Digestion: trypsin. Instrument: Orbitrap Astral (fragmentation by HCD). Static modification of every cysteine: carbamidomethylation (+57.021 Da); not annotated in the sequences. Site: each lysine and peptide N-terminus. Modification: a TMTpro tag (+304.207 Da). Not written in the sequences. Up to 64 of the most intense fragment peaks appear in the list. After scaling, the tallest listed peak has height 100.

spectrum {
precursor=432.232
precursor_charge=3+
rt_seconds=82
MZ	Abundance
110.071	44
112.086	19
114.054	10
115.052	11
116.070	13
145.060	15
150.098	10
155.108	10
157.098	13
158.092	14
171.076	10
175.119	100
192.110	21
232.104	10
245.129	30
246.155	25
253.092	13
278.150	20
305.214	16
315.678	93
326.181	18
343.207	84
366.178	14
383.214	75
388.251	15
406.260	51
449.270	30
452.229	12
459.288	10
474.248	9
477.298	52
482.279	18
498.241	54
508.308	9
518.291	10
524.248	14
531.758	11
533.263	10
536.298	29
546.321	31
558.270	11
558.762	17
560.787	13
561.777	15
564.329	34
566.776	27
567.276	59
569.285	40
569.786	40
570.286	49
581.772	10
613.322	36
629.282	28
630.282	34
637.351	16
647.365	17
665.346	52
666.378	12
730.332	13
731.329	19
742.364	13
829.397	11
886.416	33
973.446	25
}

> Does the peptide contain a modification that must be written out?
None to report.

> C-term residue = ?
The residue is arginine (R).

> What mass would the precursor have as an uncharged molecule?
With 1.00728 as the proton mass, (m/z − 1.00728) × 3 = 1293.674 Da.

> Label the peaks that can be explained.
175.119 y1; 315.678 y5(2+); 343.207 y3; 665.346 b4; 613.322 y5-NH3; 886.416 y8-NH3; 449.270 b2; 536.298 b3; 246.155 y2; 112.086 imm. R-NH3; 326.181 y3-NH3; 482.279 y4-NH3; 305.214 whole tag; 158.092 y1-NH3; 560.787 b8(2+); 742.364 y6-NH3; 452.229 y8(2+); 829.397 y7-NH3; 518.291 b3-H2O; 508.308 a3

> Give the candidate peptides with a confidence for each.
- SGSEMRPAR (prob. 99%)

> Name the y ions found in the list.
y1, y2, y3, y5 and y8.

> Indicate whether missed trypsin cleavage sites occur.
None.

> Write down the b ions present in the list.
b2, b3, b4 and b8.